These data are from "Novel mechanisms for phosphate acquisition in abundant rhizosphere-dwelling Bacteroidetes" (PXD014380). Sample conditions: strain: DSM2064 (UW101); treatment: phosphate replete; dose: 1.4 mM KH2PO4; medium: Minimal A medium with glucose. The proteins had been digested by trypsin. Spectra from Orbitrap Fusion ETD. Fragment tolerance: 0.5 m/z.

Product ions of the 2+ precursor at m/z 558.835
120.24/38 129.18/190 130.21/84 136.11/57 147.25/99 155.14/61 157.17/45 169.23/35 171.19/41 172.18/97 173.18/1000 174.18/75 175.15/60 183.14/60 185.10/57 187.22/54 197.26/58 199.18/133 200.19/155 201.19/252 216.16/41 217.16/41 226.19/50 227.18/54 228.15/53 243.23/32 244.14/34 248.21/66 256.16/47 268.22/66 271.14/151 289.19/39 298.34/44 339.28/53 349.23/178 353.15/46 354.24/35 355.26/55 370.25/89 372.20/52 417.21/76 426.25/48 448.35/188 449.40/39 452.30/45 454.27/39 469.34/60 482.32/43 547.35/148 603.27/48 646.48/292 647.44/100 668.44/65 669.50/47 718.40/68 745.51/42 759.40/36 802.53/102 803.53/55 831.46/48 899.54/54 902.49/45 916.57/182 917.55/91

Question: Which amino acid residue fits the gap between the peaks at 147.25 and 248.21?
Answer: A residue mass of 101.05, that of threonine (T), matches the observed gap of 100.96.

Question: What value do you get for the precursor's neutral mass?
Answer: It is 1115.655 Da, since (m/z − 1.00728) × 2 gives that value.

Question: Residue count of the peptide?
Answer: Residue count: 11.

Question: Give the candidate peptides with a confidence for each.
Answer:
1) SLNGVVVVTTK (99%)

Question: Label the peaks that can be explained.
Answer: y(1)-H2O (129.18); y(1) (147.25); a(2) (173.18); b(2)-H2O (183.14); b(2) (201.19); y(2) (248.21); y(3) (349.23); b(4)-NH3 (355.26); b(4) (372.20); y(4) (448.35); y(4)+i (449.40); b(5)-NH3 (454.27); y(5) (547.35); y(6) (646.48); y(6)+i (647.44); y(7) (745.51); y(8) (802.53); y(8)+i (803.53); y(9)-NH3 (899.54); y(9) (916.57); y(9)+i (917.55)

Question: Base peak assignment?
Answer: m/z 173.18: a(2), the first 2 residues (SL), charge 1+, minus CO.